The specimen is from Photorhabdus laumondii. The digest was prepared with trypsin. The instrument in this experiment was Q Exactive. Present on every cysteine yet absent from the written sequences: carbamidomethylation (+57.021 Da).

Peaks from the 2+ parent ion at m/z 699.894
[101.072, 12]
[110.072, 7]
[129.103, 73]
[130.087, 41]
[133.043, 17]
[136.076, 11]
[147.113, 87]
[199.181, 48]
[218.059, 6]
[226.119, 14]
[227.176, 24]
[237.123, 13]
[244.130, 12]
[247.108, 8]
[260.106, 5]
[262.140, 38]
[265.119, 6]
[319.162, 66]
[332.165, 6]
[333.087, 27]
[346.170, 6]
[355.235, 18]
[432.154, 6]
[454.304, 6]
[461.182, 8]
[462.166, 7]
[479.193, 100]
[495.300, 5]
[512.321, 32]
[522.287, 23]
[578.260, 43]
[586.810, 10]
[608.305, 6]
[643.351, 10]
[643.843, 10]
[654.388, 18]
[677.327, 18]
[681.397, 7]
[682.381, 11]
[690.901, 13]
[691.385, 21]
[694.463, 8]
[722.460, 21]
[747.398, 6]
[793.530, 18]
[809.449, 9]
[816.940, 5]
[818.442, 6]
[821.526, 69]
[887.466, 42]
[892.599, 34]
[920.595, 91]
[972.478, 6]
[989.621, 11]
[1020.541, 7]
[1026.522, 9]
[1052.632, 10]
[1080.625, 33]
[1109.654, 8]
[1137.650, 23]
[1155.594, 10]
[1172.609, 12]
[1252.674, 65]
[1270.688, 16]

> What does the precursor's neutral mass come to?
The calculation (m/z − 1.00728) × 2 returns 1397.773 Da.

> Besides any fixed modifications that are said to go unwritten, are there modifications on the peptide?
No.

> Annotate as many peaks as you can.
* 147.113 = y1 +K
* 262.140 = y2 +D
* 319.162 = y3 +G
* 479.193 = y4 +C
* 578.260 = y5 +V
* 677.327 = y6 +V
* 887.466 = y8 +PI
* 522.287 = y9++ +R
* 1172.609 = y10 +E
* 586.810 = y10++
* 643.351 = y11++ +I
* 227.176 = b2 +LI
* 512.321 = b4 +ER
* 722.460 = b6 +PI
* 821.526 = b7 +V
* 920.595 = b8 +V
* 1080.625 = b9 +C
* 1137.650 = b10 +G
* 1252.674 = b11 +D
* 129.103 = y1-H2O
* 130.087 = y1-NH3
* 244.130 = y2-H2O
* 461.182 = y4-H2O
* 462.166 = y4-NH3
* 1155.594 = y10-NH3
* 199.181 = a2
* 694.463 = a6
* 793.530 = a7
* 892.599 = a8
* 1052.632 = a9
* 1109.654 = a10
* 691.385 = parent-NH3++
* 218.059 = internal CG
* 260.106 = internal VC
* 333.087 = internal CGD
* 432.154 = internal VCGD
* 133.043 = C(cam) immonium
* 643.843 = y11++ 13C

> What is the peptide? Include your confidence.
LIERPIVVCGDK, probability 99%

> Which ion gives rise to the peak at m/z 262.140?
m/z 262.140 is assigned as y2, that is, the last 2 residues (DK), charge 1+.